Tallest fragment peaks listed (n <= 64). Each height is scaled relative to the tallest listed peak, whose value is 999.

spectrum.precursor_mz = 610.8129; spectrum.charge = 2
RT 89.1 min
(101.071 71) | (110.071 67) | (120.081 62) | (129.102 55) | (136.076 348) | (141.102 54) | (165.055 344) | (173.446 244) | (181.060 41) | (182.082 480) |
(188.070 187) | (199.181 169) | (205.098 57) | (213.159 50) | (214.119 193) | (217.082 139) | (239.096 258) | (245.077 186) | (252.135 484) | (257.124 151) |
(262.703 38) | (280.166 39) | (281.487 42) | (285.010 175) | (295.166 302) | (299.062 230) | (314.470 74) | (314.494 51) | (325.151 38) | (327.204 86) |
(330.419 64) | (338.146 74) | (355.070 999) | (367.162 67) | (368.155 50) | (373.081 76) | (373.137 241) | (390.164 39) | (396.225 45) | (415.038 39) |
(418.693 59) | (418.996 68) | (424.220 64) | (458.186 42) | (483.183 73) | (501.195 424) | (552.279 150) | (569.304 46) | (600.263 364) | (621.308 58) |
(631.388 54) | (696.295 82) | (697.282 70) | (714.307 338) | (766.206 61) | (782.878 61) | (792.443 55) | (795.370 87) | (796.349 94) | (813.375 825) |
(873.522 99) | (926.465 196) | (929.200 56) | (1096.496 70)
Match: DEQQVNVLLY, near certain
Mods: none; Chemical formula: C54H85N13O19; Precursor error: +2.3 ppm; Explained intensity: 48%; Organism: Homo sapiens; Observed mass: 1219.611 Da
Peak labels:
(101.071 71) (Q immonium) | (110.071 67) (none) | (120.081 62) (none) | (129.102 55) (none) | (136.076 348) (Y immonium) | (141.102 54) (none) | (165.055 344) (none) | (173.446 244) (none) | (181.060 41) (none) | (182.082 480) (y1) |
(188.070 187) (none) | (199.181 169) (none) | (205.098 57) (none) | (213.159 50) (int(VL)) | (214.119 193) (int(VN)) | (217.082 139) (a2) | (239.096 258) (none) | (245.077 186) (b2) | (252.135 484) (none) | (257.124 151) (int(QQ)) |
(262.703 38) (none) | (280.166 39) (none) | (281.487 42) (none) | (285.010 175) (none) | (295.166 302) (y2) | (299.062 230) (none) | (314.470 74) (none) | (314.494 51) (none) | (325.151 38) (none) | (327.204 86) (int(NVL)) |
(330.419 64) (none) | (338.146 74) (none) | (355.070 999) (none) | (367.162 67) (none) | (368.155 50) (none) | (373.081 76) (none) | (373.137 241) (b3) | (390.164 39) (none) | (396.225 45) (none) | (415.038 39) (none) |
(418.693 59) (none) | (418.996 68) (none) | (424.220 64) (none) | (458.186 42) (none) | (483.183 73) (b4-H2O) | (501.195 424) (b4) | (552.279 150) (none) | (569.304 46) (none) | (600.263 364) (b5) | (621.308 58) (none) |
(631.388 54) (none) | (696.295 82) (b6-H2O) | (697.282 70) (b6-NH3) | (714.307 338) (b6) | (766.206 61) (none) | (782.878 61) (none) | (792.443 55) (none) | (795.370 87) (b7-H2O) | (796.349 94) (b7-NH3) | (813.375 825) (b7) |
(873.522 99) (none) | (926.465 196) (b8) | (929.200 56) (none) | (1096.496 70) (none)

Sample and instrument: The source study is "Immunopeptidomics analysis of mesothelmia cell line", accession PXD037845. Biological source: Homo sapiens. The samples were not digested with a protease. MS/MS acquired on Orbitrap Fusion.